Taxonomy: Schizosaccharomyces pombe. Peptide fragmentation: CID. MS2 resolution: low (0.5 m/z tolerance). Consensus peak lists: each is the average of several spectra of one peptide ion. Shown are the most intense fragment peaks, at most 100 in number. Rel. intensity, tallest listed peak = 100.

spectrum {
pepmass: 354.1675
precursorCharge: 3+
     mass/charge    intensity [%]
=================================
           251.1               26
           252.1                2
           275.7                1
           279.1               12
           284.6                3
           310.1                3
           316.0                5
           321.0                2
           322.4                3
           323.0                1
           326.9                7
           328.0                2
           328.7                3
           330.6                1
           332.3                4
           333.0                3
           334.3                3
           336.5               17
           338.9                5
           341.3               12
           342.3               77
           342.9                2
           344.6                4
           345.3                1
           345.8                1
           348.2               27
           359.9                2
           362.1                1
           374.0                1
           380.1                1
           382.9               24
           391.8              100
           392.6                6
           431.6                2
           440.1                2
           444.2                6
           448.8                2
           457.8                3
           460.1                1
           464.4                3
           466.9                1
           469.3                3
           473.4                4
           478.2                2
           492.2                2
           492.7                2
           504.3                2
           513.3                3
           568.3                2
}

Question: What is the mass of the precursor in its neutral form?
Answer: Taking the proton mass 1.00728 off the m/z and then multiplying by 3 gives 1059.481 Da.

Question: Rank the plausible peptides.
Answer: DYTIHM[+15.9949]HK, high

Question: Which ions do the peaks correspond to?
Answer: 391.8 (y(6)²⁺); 348.2 (prec-H2O³⁺); 251.1 (a(2)); 382.9 (y(6)-H2O²⁺); 279.1 (b(2)); 341.3 (y(5)²⁺)

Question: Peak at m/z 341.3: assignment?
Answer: The m/z 341.3 peak is y(5)²⁺, meaning the last 5 residues (IHMHK), charge 2+.